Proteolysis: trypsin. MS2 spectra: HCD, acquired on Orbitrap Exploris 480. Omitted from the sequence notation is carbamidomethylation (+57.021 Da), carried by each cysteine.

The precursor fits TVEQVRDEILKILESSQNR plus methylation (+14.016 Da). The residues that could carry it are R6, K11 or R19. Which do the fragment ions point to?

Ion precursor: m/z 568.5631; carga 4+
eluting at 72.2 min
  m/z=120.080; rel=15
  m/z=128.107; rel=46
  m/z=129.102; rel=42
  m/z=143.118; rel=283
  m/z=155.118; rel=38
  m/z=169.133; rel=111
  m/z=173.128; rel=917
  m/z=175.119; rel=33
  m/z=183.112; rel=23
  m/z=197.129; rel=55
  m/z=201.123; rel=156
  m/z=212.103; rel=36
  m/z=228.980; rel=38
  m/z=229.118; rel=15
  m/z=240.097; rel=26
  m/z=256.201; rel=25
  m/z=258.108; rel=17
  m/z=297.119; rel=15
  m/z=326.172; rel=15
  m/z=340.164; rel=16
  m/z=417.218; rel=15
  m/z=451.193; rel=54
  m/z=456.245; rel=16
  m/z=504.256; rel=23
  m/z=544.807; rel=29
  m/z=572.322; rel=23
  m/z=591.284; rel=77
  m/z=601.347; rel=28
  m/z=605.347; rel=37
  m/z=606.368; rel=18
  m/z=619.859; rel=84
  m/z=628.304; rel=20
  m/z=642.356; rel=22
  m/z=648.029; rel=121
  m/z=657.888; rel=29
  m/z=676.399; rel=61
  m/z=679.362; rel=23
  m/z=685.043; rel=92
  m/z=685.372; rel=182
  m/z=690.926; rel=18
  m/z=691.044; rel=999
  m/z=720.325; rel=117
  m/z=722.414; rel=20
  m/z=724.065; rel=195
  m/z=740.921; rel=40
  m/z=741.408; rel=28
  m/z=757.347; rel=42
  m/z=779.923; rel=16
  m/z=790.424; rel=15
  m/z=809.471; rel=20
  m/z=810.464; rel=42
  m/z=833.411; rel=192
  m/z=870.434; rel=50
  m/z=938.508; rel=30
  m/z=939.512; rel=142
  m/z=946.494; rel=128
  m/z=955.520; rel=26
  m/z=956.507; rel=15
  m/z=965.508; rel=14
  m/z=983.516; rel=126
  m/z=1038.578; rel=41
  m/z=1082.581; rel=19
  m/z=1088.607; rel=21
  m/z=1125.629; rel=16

The peptide is TVEQVRDEILK(+14.02)ILESSQNR; the site is K11. Take y9 2+ at 544.807, y10 2+ at 601.347 and y11 2+ at 657.888: this evidence fits K11 and not R6. Placement on K11 fits y6 at 720.325, y7 at 833.411 and y8 at 946.494; placement on R19 does not.

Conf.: probable, 90%
Peak labels:
173.128	a2
175.119	y1
183.112	b2-H2O
201.123	b2
229.118	VE internal
240.097	EQ-H2O internal
256.201	LK(+14.02) internal
258.108	EQ internal
417.218	y3
456.245	VEQV internal
504.256	y4
544.807	y9 2+
572.322	y14 3+
591.284	y5
601.347	y10 2+
605.347	y15 3+
648.029	y16 3+
657.888	y11 2+
691.044	y17 3+
720.325	y6
722.414	y12 2+
724.065	y18 3+
779.923	y13 2+
833.411	y7
946.494	y8
1088.607	y9